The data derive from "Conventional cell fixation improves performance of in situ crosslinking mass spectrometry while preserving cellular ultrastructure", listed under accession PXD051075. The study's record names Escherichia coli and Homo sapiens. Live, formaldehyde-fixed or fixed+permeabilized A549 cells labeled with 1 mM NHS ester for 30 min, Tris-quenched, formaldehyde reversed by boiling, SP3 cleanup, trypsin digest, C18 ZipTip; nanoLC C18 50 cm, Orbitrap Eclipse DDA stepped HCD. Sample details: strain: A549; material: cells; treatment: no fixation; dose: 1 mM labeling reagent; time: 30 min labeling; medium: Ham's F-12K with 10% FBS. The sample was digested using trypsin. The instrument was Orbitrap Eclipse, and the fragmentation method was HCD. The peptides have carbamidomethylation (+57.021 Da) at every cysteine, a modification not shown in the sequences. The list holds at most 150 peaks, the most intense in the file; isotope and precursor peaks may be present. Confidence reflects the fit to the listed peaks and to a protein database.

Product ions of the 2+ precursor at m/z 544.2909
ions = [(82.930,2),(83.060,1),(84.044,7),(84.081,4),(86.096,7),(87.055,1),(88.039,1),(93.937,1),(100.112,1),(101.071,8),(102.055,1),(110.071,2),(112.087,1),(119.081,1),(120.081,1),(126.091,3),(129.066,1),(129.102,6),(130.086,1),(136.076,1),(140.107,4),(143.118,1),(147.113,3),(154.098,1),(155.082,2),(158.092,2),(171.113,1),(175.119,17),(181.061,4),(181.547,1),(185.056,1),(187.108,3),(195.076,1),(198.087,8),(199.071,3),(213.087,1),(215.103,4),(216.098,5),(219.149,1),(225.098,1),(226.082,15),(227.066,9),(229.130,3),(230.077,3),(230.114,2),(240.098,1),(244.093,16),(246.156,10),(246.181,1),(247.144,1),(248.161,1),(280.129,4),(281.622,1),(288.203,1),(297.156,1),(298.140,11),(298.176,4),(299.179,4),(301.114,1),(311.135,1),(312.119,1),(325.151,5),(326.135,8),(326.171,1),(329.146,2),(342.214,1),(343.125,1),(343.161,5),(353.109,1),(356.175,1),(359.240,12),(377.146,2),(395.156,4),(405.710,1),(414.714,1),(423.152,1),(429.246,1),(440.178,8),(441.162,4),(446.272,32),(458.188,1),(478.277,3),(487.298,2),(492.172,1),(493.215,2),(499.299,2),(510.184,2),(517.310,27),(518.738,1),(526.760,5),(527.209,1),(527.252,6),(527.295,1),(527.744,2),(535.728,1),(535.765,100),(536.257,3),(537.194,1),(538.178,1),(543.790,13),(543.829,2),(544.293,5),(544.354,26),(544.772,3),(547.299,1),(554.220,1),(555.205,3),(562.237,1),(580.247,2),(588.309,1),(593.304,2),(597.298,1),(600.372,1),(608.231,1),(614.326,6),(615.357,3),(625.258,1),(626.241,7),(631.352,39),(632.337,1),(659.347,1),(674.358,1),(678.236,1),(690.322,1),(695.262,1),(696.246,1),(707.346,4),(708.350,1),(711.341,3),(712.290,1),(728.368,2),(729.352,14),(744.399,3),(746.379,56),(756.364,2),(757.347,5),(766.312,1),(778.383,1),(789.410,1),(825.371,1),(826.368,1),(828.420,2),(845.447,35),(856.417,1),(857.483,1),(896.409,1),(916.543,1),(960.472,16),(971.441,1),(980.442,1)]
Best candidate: ETLEQQK(prop)R
Conf.: 40%
Other contenders: -
Peak identities:
  175.119 y1
  359.240 y2
  487.298 y3
  615.357 y4
  744.399 y5
  857.483 y6
  429.246 y6++
  158.092 y1-NH3
  342.214 y2-NH3
  213.087 b2-H2O
  326.171 b3-H2O
  102.055 a1
  544.293 precursor++
  84.044 imm E-H2O
  86.096 imm L/I
  101.071 imm Q
  112.087 imm R-NH3